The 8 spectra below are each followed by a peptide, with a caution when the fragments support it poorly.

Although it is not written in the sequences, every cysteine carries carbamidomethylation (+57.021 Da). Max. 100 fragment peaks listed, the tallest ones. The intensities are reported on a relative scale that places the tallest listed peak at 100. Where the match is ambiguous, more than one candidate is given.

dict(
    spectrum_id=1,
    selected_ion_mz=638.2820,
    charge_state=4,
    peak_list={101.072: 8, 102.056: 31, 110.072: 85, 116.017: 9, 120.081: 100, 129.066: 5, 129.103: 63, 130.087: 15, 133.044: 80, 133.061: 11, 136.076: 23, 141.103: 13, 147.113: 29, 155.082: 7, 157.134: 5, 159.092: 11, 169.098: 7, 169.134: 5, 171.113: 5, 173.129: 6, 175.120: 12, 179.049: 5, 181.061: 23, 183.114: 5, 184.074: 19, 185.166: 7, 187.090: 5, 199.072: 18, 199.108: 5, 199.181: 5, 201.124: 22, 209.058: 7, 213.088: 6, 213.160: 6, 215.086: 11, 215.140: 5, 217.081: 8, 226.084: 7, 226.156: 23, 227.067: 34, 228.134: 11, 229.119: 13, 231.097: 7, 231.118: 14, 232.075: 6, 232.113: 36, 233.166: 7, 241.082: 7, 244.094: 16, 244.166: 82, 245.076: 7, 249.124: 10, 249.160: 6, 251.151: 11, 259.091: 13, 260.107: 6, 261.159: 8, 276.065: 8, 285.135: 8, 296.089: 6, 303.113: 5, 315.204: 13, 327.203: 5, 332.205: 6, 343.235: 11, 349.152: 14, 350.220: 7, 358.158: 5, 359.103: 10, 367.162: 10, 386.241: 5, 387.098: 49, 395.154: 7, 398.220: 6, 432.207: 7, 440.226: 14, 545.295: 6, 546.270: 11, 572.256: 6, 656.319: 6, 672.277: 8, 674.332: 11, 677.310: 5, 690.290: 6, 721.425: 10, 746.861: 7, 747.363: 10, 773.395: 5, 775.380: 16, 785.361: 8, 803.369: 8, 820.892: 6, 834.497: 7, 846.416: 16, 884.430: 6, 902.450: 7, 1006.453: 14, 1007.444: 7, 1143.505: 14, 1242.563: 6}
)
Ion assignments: 147.113 [y1] | 244.166 [y2] | 315.204 [y3] | 386.241 [y4] | 546.270 [y5] | 674.332 [y6] | 775.380 [y7] | 846.416 [y8] | 1006.453 [y9] | 1143.505 [y10] | 572.256 [y10²⁺] | 1242.563 [y11] | 746.861 [y13²⁺] | 245.076 [b2] | 129.103 [y1-H2O] | 130.087 [y1-NH3] | 226.156 [y2-H2O] | 227.067 [b2-H2O] | 387.098 [b3-H2O] | 102.056 [a1] | 217.081 [a2] | 303.113 [internal CAA] | 350.220 [internal HLV] | 398.220 [internal FHL] | 432.207 [internal FFH] | 101.072 [imm Q] | 110.072 [imm H] | 120.081 [imm F] | 133.044 [imm C(cam)] | 747.363 [y13²⁺ isotope]
Peptide candidates:
1) EDCVEEFFHLVHCATQCAAPK as its M+2 isotope: almost certain
Calculated mass: 2547.0981 Da | Share of listed intensity explained: 54% | Bond coverage: 13 of 20 | Protein's organism: Neurospora crassa

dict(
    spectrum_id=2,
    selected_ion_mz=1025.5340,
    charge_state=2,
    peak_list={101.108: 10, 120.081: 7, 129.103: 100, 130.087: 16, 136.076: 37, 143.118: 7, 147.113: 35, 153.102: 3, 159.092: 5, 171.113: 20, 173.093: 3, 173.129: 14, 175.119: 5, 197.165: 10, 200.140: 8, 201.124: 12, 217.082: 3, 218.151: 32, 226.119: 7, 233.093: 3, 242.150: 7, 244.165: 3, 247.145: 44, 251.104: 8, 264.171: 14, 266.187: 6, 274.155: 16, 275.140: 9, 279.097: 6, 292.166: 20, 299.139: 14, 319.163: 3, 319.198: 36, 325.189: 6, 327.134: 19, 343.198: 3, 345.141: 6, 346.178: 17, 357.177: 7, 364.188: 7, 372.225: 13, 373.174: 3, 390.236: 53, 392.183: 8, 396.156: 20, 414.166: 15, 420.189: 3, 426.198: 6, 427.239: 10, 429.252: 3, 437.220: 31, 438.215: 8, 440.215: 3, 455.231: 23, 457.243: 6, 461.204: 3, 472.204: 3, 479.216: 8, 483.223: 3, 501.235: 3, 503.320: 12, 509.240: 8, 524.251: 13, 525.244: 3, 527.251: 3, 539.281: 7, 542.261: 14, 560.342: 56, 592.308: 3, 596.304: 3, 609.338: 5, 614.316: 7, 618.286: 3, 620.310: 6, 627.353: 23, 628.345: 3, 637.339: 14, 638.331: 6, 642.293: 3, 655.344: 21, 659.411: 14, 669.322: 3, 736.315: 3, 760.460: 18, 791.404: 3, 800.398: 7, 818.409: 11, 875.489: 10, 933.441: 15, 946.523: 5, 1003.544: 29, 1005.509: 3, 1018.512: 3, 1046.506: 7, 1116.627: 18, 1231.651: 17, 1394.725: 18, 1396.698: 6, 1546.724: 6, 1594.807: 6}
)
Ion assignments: 147.113 [y1] | 218.151 [y2] | 319.198 [y3] | 390.236 [y4] | 503.320 [y5] | 560.342 [y6] | 659.411 [y7] | 760.460 [y8] | 875.489 [y9] | 946.523 [y10] | 1003.544 [y11] | 1116.627 [y12] | 1231.651 [y13] | 1394.725 [y14] | 292.166 [b2] | 455.231 [b3] | 542.261 [b4] | 655.344 [b5] | 818.409 [b6] | 933.441 [b7] | 129.103 [y1-H2O] | 130.087 [y1-NH3] | 200.140 [y2-H2O] | 201.124 [y2-NH3] | 372.225 [y4-H2O] | 274.155 [b2-H2O] | 275.140 [b2-NH3] | 437.220 [b3-H2O] | 524.251 [b4-H2O] | 637.339 [b5-H2O] | 800.398 [b6-H2O] | 101.108 [a1] | 264.171 [a2] | 427.239 [a3] | 627.353 [a5] | 143.118 [internal LG-CO] | 171.113 [internal LG] | 173.093 [internal AT] | 217.082 [internal DT] | 233.093 [internal YS-H2O] | 242.150 [internal LGA] | 251.104 [internal YS] | 279.097 [internal YD] | 299.139 [internal YY-CO] | 327.134 [internal YY] | 343.198 [internal GIAT] | 345.141 [internal GADT] | 346.178 [internal YSI-H2O] | 357.177 [internal DLGA] | 364.188 [internal YSI] | 373.174 [internal DTVG] | 392.183 [internal IYD] | 396.156 [internal YYS-H2O] | 414.166 [internal YYS] | 479.216 [internal SIYD] | 527.251 [internal YYSI] | 136.076 [imm Y]
Peptide candidates:
1) KYYSIYDLGADTVGIATAK as its M+1 isotope: almost certain
Calculated mass: 2048.0466 Da | Share of listed intensity explained: 80% | Bond coverage: 17 of 18 | Protein's organism: Neurospora crassa

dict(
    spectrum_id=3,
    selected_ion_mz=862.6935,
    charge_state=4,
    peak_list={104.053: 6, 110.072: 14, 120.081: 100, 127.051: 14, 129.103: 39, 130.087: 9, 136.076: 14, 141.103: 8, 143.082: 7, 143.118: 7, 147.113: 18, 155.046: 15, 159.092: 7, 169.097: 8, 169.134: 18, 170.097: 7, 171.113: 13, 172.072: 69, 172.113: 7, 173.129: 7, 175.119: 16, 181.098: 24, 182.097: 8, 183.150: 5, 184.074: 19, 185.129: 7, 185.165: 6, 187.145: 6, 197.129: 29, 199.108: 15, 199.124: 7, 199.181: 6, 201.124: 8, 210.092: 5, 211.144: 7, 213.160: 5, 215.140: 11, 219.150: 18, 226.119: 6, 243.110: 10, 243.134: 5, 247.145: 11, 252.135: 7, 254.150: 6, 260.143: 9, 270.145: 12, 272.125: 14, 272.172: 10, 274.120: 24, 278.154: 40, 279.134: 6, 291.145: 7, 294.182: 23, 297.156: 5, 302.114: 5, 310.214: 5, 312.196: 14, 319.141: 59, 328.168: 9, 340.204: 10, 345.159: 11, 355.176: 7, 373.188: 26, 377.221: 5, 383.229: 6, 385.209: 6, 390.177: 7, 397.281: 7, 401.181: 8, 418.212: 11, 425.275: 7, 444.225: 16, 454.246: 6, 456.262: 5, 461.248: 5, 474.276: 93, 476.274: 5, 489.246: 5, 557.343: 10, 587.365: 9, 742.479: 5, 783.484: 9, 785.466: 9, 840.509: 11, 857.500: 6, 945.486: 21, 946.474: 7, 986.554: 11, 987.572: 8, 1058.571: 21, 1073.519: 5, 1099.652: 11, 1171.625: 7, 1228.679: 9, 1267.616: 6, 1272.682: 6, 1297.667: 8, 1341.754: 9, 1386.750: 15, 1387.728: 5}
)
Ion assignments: 147.113 [y1] | 278.154 [y2] | 377.221 [y3] | 474.276 [y4] | 587.365 [y5] | 294.182 [y5²⁺] | 783.484 [y7] | 840.509 [y8] | 987.572 [y9] | 172.072 [b2] | 319.141 [b3] | 418.212 [b4] | 489.246 [b5] | 129.103 [y1-H2O] | 130.087 [y1-NH3] | 260.143 [y2-H2O] | 456.262 [y4-H2O] | 155.046 [b2-NH3] | 302.114 [b3-NH3] | 401.181 [b4-NH3] | 291.145 [a3] | 252.135 [internal APT-H2O] | 254.150 [internal GPV] | 270.145 [internal APT] | 272.125 [internal GVD] | 310.214 [internal PVI] | 328.168 [internal PVM] | 383.229 [internal APTL] | 425.275 [internal PTLL] | 104.053 [imm M] | 110.072 [imm H] | 120.081 [imm F]
Peptide candidates:
1) GNFVAPTLLTGVDHTMTVMKDETFGPVIPVMK as its M+2 isotope: highly likely
Calculated mass: 3444.7495 Da | Share of listed intensity explained: 48% | Bond coverage: 12 of 31 | Protein's organism: Neurospora crassa

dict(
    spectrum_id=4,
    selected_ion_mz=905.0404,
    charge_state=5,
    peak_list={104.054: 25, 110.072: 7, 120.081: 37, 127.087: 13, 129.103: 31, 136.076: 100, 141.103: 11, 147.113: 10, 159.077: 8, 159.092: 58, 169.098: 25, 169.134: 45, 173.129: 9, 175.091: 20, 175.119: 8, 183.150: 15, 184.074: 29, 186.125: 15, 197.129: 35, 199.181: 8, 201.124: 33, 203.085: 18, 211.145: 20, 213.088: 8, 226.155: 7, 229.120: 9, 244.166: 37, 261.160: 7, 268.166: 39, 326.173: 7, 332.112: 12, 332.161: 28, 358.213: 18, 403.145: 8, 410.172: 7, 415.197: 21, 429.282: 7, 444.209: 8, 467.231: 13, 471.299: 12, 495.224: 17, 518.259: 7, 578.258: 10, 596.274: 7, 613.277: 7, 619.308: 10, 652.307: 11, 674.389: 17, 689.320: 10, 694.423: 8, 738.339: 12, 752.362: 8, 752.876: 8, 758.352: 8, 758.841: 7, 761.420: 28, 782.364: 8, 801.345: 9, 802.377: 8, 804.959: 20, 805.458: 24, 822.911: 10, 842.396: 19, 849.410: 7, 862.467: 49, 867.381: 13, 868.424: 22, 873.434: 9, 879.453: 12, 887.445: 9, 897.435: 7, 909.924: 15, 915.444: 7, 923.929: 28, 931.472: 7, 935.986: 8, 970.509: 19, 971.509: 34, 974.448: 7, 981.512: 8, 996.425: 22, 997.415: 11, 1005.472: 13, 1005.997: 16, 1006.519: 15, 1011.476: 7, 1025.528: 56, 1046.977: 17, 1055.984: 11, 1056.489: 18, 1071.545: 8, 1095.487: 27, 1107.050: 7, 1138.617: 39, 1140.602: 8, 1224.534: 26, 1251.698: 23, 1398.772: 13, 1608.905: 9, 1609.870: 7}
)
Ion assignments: 147.113 [y1] | 244.166 [y2] | 429.282 [y4] | 674.389 [y7] | 761.420 [y8] | 862.467 [y9] | 1025.528 [y10] | 1138.617 [y11] | 1251.698 [y12] | 1398.772 [y13] | 1608.905 [y15] | 804.959 [y15²⁺] | 970.509 [y18²⁺] | 1071.545 [y20²⁺] | 229.120 [b2] | 415.197 [b3] | 738.339 [b5] | 867.381 [b6] | 996.425 [b7] | 1095.487 [b8] | 1224.534 [b9] | 758.352 [b11²⁺] | 842.396 [b13²⁺] | 923.929 [b14²⁺] | 1005.472 [b15²⁺] | 1055.984 [b16²⁺] | 129.103 [y1-H2O] | 226.155 [y2-H2O] | 1046.977 [b16-H2O²⁺] | 201.124 [a2] | 141.103 [internal PA-CO] | 159.077 [internal AS] | 169.098 [internal PA] | 169.134 [internal PV-CO] | 175.091 [internal AM-CO] | 183.150 [internal PL-CO] | 186.125 [internal GK] | 197.129 [internal PV] | 203.085 [internal AM] | 211.145 [internal PL] | 213.088 [internal DP] | 261.160 [internal LF] | 268.166 [internal PVA] | 326.173 [internal DPL] | 332.112 [internal SED] | 332.161 [internal YPA] | 358.213 [internal PLF] | 403.145 [internal ASED] | 471.299 [internal PLFL] | 495.224 [internal HEEV] | 518.259 [internal EKYP] | 596.274 [internal PAYYT] | 104.054 [imm M] | 110.072 [imm H] | 120.081 [imm F] | 136.076 [imm Y] | 159.092 [imm W] | 805.458 [y15²⁺ isotope] | 1056.489 [b16²⁺ isotope]
Peptide candidates:
1) DLWWHEEVEKYPAYYTPVAMASEDPLFLLYTSGSTGKPK as its M+2 isotope: almost certain
Calculated mass: 4518.1770 Da | Share of listed intensity explained: 75% | Bond coverage: 25 of 38 | Protein's organism: Neurospora crassa

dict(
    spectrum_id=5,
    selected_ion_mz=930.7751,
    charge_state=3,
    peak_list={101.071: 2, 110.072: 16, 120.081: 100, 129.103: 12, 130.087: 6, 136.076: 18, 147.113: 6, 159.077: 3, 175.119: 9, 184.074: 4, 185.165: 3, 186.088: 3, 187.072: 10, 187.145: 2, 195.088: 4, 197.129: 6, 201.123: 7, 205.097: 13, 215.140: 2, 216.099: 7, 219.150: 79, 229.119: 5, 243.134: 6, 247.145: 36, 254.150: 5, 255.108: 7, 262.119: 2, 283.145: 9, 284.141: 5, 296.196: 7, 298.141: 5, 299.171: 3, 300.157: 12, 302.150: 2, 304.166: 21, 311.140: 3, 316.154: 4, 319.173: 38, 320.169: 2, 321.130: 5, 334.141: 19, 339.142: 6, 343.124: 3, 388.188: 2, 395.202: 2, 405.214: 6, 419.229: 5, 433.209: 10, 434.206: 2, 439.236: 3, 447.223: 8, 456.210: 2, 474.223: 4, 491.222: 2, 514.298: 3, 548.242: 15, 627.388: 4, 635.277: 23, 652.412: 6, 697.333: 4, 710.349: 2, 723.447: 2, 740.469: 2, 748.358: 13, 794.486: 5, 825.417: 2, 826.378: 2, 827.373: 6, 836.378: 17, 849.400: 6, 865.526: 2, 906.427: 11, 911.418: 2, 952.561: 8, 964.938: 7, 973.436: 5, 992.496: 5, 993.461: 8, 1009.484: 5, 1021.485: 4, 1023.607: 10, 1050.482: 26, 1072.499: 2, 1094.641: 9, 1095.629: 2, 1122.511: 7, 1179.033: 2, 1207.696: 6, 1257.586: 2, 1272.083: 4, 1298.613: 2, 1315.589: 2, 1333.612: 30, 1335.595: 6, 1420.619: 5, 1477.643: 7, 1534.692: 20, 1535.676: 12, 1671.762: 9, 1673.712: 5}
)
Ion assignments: 175.119 [y1] | 319.173 [y3] | 491.222 [y5] | 548.242 [y6] | 635.277 [y7] | 849.400 [y9] | 906.427 [y10] | 993.461 [y11] | 1050.482 [y12] | 1333.612 [y14] | 1534.692 [y17] | 1671.762 [y18] | 836.378 [y18²⁺] | 964.938 [y21²⁺] | 1122.511 [y24²⁺] | 1272.083 [y27²⁺] | 247.145 [b2] | 304.166 [b3] | 433.209 [b4] | 748.358 [b7] | 1021.485 [b21²⁺] | 302.150 [y3-NH3] | 1315.589 [y14-H2O] | 827.373 [y18-H2O²⁺] | 219.150 [a2] | 405.214 [a4] | 159.077 [internal SA] | 187.072 [internal GE] | 187.145 [internal TL-CO] | 195.088 [internal HG] | 197.129 [internal TL-H2O] | 201.123 [internal LS] | 205.097 [internal FG] | 215.140 [internal TL] | 229.119 [internal DL] | 243.134 [internal EL] | 284.141 [internal PW] | 300.157 [internal GEL] | 334.141 [internal FGE] | 339.142 [internal HGGS] | 395.202 [internal SAVH] | 447.223 [internal FGEL] | 110.072 [imm H] | 120.081 [imm F]
Peptide candidates:
1) VFGELSDLSAVHGGSPWGSGTLSGGDGSR as its M+1 isotope: almost certain
Calculated mass: 2788.3052 Da | Share of listed intensity explained: 71% | Bond coverage: 19 of 28 | Protein's organism: Neurospora crassa

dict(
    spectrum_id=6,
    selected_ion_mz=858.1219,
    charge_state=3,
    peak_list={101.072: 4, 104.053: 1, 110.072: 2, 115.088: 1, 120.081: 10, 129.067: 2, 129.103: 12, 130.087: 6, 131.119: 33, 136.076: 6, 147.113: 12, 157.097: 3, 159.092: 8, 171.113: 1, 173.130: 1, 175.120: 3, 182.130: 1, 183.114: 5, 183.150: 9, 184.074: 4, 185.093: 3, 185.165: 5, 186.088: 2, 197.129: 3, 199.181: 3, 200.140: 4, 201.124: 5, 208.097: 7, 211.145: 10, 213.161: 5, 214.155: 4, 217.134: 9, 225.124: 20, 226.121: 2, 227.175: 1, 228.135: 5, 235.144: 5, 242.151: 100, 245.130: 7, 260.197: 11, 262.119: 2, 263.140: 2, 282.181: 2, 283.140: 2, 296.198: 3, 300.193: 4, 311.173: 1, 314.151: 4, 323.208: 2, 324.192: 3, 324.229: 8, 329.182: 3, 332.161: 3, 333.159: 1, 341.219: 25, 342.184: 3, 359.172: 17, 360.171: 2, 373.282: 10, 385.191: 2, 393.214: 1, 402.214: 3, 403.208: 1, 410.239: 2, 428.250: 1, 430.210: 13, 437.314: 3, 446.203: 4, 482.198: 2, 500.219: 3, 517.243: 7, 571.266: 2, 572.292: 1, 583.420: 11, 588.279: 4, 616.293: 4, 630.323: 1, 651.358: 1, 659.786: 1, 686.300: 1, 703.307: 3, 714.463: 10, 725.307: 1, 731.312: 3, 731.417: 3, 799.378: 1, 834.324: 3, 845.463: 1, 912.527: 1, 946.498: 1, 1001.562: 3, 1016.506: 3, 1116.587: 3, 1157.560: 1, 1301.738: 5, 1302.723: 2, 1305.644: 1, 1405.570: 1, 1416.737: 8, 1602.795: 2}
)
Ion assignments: 147.113 [y1] | 260.197 [y2] | 373.282 [y3] | 583.420 [y5] | 714.463 [y6] | 1001.562 [y9] | 1116.587 [y10] | 1301.738 [y12] | 651.358 [y12²⁺] | 1416.737 [y13] | 1602.795 [y14] | 1016.506 [y18²⁺] | 242.151 [b2] | 341.219 [b3] | 129.103 [y1-H2O] | 130.087 [y1-NH3] | 912.527 [y8-H2O] | 225.124 [b2-NH3] | 323.208 [b3-H2O] | 324.192 [b3-NH3] | 214.155 [a2] | 157.097 [internal SP-CO] | 173.130 [internal LS-CO] | 183.114 [internal LS-H2O] | 183.150 [internal PI-CO] | 185.093 [internal SP] | 185.165 [internal VL-CO] | 186.088 [internal NA] | 199.181 [internal IL-CO] | 200.140 [internal QV-CO] | 201.124 [internal LS] | 211.145 [internal PI] | 213.161 [internal VL] | 217.134 [internal PF-CO] | 227.175 [internal IL] | 228.135 [internal QV] | 245.130 [internal PF] | 262.119 [internal FN] | 282.181 [internal VLS-H2O] | 300.193 [internal VLS] | 314.151 [internal SPF-H2O] | 324.229 [internal PIL] | 332.161 [internal SPF] | 333.159 [internal FNA] | 342.184 [internal MPI] | 359.172 [internal PFN] | 428.250 [internal QVLS] | 430.210 [internal PFNA] | 437.314 [internal PILI] | 446.203 [internal SPFN] | 616.293 [internal PFNAW] | 731.312 [internal PFNAWN(deam)] | 101.072 [imm Q] | 104.053 [imm M] | 120.081 [imm F] | 159.092 [imm W]
Peptide candidates:
1) LQVLSPFNAWN(deam)GKDATDMPILIK: highly likely
Calculated mass: 2571.3407 Da | Precursor error: +1.2 ppm | Share of listed intensity explained: 76% | Bond coverage: 13 of 22 | Protein's organism: Neurospora crassa

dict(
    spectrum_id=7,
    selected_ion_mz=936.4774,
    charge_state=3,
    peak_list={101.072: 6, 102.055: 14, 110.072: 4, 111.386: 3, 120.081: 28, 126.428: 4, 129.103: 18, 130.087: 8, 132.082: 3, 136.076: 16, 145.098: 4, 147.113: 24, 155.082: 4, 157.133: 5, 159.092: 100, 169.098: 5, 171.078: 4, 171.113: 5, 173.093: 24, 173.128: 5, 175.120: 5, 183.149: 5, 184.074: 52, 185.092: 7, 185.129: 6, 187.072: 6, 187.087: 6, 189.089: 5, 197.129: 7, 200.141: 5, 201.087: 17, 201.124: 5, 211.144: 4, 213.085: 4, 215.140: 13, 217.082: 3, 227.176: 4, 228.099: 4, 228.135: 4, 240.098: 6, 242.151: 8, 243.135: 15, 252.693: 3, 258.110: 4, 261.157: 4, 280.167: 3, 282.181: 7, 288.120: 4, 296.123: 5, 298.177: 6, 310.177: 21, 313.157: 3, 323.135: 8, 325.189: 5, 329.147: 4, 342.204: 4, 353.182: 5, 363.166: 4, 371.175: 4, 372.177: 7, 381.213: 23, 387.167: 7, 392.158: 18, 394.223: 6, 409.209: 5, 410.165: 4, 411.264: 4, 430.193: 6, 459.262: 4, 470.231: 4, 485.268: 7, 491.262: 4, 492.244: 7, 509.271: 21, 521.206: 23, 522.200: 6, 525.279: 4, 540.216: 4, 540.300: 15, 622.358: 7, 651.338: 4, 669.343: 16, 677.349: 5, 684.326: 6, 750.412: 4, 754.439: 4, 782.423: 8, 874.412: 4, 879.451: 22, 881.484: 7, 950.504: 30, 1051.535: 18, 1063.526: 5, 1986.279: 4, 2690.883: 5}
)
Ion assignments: 147.113 [y1] | 310.177 [y2] | 381.213 [y3] | 509.271 [y4] | 622.358 [y5] | 750.412 [y6] | 879.451 [y7] | 950.504 [y8] | 1051.535 [y9] | 201.087 [b2] | 387.167 [b3] | 684.326 [b6] | 129.103 [y1-H2O] | 130.087 [y1-NH3] | 491.262 [y4-H2O] | 492.244 [y4-NH3] | 173.093 [a2] | 280.167 [internal PSL-H2O] | 288.120 [internal TGE] | 298.177 [internal PSL] | 329.147 [internal AEQ] | 342.204 [internal ELV] | 363.166 [internal QAY] | 372.177 [internal LEE] | 430.193 [internal TAEQ] | 540.300 [internal PSLLE] | 669.343 [internal PSLLEE] | 101.072 [imm Q] | 102.055 [imm E] | 136.076 [imm Y] | 159.092 [imm W]
Peptide candidates:
1) AEWPSLLEELVSTGELTAEQIQAYK as its M+2 isotope: almost certain
Calculated mass: 2804.4120 Da | Share of listed intensity explained: 52% | Bond coverage: 12 of 24 | Protein's organism: Neurospora crassa

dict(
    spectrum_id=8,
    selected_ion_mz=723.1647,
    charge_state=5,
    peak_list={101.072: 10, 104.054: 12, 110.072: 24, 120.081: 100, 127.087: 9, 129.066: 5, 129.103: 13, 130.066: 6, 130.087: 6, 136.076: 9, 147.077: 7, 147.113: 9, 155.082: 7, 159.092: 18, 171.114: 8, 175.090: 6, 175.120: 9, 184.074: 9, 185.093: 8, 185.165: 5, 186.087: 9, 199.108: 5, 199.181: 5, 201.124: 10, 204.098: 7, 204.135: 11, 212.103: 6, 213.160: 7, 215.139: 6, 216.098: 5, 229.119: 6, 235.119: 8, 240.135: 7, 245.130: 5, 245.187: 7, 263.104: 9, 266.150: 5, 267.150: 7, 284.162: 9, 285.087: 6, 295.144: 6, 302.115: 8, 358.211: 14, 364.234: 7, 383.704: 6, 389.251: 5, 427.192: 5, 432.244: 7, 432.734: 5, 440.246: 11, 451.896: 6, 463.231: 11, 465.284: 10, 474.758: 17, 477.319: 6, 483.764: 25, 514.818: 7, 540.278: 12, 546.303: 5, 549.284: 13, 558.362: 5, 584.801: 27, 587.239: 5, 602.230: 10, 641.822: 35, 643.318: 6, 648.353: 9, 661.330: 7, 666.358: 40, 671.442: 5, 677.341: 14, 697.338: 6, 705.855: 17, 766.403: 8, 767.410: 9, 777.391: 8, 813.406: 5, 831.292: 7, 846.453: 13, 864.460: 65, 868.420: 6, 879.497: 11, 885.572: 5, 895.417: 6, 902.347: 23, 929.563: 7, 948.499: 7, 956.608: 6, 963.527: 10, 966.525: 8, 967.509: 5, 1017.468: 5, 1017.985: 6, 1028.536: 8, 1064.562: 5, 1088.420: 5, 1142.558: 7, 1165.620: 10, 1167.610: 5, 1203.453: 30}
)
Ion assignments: 147.113 [y1] | 204.135 [y2] | 432.244 [y4] | 666.358 [y6] | 767.410 [y7] | 864.460 [y8] | 432.734 [y8²⁺] | 963.527 [y9] | 1064.562 [y10] | 1165.620 [y11] | 766.403 [b6] | 383.704 [b6²⁺] | 879.497 [b7] | 440.246 [b7²⁺] | 966.525 [b8] | 483.764 [b8²⁺] | 549.284 [b9²⁺] | 584.801 [b10²⁺] | 641.822 [b11²⁺] | 677.341 [b12²⁺] | 451.896 [b12³⁺] | 705.855 [b13²⁺] | 129.103 [y1-H2O] | 130.087 [y1-NH3] | 648.353 [y6-H2O] | 846.453 [y8-H2O] | 948.499 [b8-H2O] | 474.758 [b8-H2O²⁺] | 540.278 [b9-H2O²⁺] | 697.338 [b13-NH3²⁺] | 1017.985 [b20-NH3²⁺] | 127.087 [internal GP-CO] | 129.066 [internal AG] | 155.082 [internal GP] | 171.114 [internal PT-CO] | 186.087 [internal AN] | 199.108 [internal PT] | 201.124 [internal LS] | 212.103 [internal GPG] | 216.098 [internal TN] | 229.119 [internal LD] | 235.119 [internal PH] | 245.130 [internal PF] | 267.150 [internal FF-CO] | 295.144 [internal FF] | 358.211 [internal PFL] | 427.192 [internal PGTNG] | 463.231 [internal PHLD] | 546.303 [internal PTPHL] | 661.330 [internal PTPHLD] | 101.072 [imm Q] | 104.054 [imm M] | 110.072 [imm H] | 120.081 [imm F]
Peptide candidates:
1) HDRPFLLSMANAGPGTNGSQFFVTTVPTPHLDGK as its M+2 isotope: about even
2) HDRPFLLSMANAGPGTN(deam)GSQFFVTTVPTPHLDGK as its M+1 isotope: about even
Deamidation and a 13C precursor both add about 1 Da.
Protein's organism: Neurospora crassa

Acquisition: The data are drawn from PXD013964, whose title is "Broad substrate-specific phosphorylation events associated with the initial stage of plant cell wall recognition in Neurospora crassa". The specimen is from Neurospora crassa. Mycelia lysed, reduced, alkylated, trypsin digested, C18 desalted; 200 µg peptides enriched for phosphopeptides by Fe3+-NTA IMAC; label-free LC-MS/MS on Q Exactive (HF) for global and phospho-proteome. Sample details: strain: FGSC 2489; genotype: wild type; medium: Vogel's salts, pre-grown on 2% sucrose; treatment: cellobiose; dose: 0.5%; time: 2 minute. Enzymatic digestion was performed using trypsin.